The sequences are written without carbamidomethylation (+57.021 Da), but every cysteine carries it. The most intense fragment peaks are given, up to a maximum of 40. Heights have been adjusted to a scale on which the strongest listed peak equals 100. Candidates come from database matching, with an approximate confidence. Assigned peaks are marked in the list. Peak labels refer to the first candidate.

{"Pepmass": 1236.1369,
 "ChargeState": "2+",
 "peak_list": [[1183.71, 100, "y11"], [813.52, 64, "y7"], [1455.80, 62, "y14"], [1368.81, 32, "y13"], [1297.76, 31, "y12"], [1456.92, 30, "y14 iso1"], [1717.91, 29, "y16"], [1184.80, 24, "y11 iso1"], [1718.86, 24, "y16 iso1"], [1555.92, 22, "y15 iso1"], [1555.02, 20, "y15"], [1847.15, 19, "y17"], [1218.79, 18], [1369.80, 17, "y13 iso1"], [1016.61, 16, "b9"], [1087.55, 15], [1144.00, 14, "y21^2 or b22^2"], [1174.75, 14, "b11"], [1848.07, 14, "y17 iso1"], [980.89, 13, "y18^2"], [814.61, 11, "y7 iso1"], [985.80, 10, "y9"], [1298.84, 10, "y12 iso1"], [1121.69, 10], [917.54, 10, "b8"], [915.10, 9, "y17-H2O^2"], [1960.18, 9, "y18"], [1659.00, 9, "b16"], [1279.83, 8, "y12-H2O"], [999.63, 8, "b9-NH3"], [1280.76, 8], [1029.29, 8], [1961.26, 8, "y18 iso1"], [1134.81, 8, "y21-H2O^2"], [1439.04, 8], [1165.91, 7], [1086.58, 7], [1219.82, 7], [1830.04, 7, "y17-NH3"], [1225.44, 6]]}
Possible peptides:
1. GQNVLLEYVSANPTGDLHIGHAR(+10) - 99%
Error: +0.0 ppm
Intensity explained: 88%
Cleavages seen: 10 of 22
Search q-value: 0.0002
Protein's organism: Staphylococcus aureus
Measured neutral mass: 2470.259 Da

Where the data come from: The sample material stems from Staphylococcus aureus subsp. aureus str. Newman. Sample details: strain: Newman; material: cells; medium: chemically defined medium without methionine; treatment: methionine addition after methionine deprivation; dose: 10 mM methionine. The peptides come from proteins digested with trypsin. Low-resolution MS/MS; allow 0.5 m/z on fragment masses.